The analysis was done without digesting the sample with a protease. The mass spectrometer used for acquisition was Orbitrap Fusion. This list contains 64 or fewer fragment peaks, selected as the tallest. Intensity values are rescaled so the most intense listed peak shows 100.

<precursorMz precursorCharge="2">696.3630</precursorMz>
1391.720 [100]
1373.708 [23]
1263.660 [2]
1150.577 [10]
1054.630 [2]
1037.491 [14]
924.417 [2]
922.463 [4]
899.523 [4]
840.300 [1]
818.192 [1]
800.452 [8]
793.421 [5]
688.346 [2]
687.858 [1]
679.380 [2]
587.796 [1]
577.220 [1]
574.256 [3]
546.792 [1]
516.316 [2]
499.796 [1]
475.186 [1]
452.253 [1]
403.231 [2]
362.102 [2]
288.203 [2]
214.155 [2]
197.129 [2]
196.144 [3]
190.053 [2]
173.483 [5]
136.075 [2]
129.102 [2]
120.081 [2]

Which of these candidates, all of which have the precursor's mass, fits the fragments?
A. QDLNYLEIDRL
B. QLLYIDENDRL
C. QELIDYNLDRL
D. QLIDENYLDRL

D. For the b and y ions, the match counts are 4 for A, 5 for B, 5 for C and 9 for D.

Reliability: secure, 99%
Fragment matches: y2 +RL at 288.203; y3 +D at 403.231; y4 +L at 516.316; y5 +Y at 679.380; y6 +N at 793.421; y7 +E at 922.463; y8 +D at 1037.491; y9 +I at 1150.577; y10 +L at 1263.660; b4-H2O at 452.253; a2 at 214.155; precursor at 1391.720; Y immonium at 136.075